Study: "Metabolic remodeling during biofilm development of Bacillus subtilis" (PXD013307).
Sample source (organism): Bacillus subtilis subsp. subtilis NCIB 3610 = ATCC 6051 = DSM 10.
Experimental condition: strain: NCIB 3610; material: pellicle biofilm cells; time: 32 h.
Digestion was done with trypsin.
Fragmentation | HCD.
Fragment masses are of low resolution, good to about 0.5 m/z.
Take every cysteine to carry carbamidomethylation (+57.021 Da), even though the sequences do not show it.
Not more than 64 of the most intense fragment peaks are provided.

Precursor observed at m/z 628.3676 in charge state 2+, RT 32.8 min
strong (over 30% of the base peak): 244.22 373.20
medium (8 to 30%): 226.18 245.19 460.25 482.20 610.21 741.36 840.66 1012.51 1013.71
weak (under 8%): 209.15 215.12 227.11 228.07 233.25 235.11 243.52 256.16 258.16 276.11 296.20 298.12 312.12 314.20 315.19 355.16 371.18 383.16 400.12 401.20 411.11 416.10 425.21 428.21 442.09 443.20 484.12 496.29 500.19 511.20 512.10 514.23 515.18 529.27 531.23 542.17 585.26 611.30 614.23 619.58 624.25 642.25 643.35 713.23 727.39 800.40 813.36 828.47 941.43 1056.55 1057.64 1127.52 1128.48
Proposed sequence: KADLTIVVGDPK
Confidence in the match: very strong, 99%
Modifications: none
Elemental formula: C56H98N14O18
Theoretical neutral mass: 1254.7184 Da
Error: +1.8 ppm
Matched intensity: 53%
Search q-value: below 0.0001
Protein match: 4-hydroxy-3-methylbut-2-enyl diphosphate reductase (ispH, P54473)
Residues: 214-225
Species: Bacillus subtilis
Order not fixed by the main ion series: G9-D10, P11-K12
Ion assignments:
ion	m/z
y2	244.22
b10	1012.51
y2-H2O	226.18
b10 iso1	1013.71
b7	741.36
y6	614.23
b6	642.25
y8	828.47
y11	1127.52
y5	515.18
y4	416.10
b4	428.21
y10	1056.55
b5	529.27
y7	727.39
b6-H2O	624.25
y11 iso1	1128.48
b5-H2O	511.20
b3-NH3	298.12
a4	400.12
y9	941.43
b6 iso1	643.35
y10 iso1	1057.64
b4-NH3	411.11